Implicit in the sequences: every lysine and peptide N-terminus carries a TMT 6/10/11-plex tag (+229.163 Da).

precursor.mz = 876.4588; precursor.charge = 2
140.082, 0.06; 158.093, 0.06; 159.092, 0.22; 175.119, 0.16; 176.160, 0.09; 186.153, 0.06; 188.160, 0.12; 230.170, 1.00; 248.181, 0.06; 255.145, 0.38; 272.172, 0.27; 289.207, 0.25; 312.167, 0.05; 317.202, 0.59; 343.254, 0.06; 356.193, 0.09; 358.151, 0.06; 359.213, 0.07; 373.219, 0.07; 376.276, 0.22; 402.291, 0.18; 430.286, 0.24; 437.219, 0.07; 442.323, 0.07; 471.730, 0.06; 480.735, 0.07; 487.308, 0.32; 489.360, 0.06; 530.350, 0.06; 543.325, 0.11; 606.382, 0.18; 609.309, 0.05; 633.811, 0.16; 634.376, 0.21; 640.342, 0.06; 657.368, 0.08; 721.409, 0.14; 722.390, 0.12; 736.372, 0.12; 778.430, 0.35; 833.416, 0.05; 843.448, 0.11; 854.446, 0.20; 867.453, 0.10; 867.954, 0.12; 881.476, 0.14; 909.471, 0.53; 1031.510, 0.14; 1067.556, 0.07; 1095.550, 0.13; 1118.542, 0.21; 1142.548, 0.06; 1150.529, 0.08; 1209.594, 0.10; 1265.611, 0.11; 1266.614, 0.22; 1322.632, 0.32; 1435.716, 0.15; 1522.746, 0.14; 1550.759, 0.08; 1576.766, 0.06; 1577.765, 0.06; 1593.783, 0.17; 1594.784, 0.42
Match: SLGFSGMWNGLTPR (very high)
PTMs: only the fixed ones
Monoisotopic mass: 1750.9028 Da
Precursor error: +0.2 ppm
Bonds covered: 13 of 13
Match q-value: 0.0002
Organism: Drosophila melanogaster
Neutral mass: 1750.903 Da
Order taken from the database: none
Peak annotations:
y_1: 175.119
y_2: 272.172
y_3: 373.219
y_5: 543.325
y_6: 657.368
y_7: 843.448
y_9: 1031.510
y_10: 1118.542
y_11: 1265.611
y_12: 1322.632
y_13: 1435.716
b_1: 317.202
b_2: 430.286
b_3: 487.308
b_4: 634.376
b_5: 721.409
b_6: 778.430
b_7: 909.471
b_8: 1095.550
b_9: 1209.594
b_10: 1266.614
y_1-NH3: 158.093
y_2-NH3: 255.145
y_3-NH3: 356.193
y_6-NH3: 640.342
a_1: 289.207
a_2: 402.291
a_4: 606.382
a_7: 881.476
a_8: 1067.556
precursor-H2O 2+: 867.453
precursor-NH3 2+: 867.954
int. WNG: 358.151
imm. W: 159.092
intact tag: 230.170

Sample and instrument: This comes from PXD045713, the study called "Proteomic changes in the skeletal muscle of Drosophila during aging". Species sampled: Drosophila melanogaster. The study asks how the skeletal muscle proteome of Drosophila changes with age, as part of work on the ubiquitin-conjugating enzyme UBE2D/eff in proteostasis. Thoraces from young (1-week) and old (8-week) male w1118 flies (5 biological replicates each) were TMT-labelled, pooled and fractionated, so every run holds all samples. Recorded for this sample: run type: fraction series; strain: w1118; material: thorax (skeletal muscle), male; mixed conditions: age 1 week and 8 weeks; fraction: 15. The digesting enzyme was trypsin. The measurements used Orbitrap Fusion as the mass spectrometer and HCD for fragmentation.